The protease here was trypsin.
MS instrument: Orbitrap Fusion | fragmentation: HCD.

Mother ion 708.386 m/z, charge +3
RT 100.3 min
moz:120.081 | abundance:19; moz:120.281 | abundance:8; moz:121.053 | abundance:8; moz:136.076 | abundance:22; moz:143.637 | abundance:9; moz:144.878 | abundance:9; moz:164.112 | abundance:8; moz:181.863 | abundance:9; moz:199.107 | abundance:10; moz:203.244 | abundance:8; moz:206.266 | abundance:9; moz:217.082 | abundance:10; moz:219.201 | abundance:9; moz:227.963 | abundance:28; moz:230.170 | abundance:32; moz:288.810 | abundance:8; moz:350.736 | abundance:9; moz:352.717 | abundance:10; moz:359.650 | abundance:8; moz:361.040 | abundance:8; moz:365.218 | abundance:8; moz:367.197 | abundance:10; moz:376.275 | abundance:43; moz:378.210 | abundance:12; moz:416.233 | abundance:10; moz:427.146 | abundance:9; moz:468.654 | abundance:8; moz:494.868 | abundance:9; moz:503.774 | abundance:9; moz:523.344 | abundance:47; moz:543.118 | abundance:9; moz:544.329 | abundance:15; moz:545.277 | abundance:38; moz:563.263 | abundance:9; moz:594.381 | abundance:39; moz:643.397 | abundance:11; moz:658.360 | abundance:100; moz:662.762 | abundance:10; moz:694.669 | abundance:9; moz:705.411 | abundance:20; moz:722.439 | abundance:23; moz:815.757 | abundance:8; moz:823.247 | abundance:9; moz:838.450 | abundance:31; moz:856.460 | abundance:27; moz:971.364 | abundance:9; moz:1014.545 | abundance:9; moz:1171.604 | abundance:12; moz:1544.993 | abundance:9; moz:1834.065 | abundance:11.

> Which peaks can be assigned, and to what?
- y1, 376.28
- y2, 523.34
- y3, 594.38
- y4, 722.44
- b2, 416.23
- b3, 545.28
- b4, 658.36
- b6, 856.46
- b9, 1171.60
- y4-NH3, 705.41
- b6-H2O, 838.45
- PT internal, 199.11
- SE internal, 217.08
- F immonium, 120.08
- whole tag, 230.17

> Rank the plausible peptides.
(+229.16)-ADELPTVSEMVQAFK(+229.16)
Posterior probability: 99%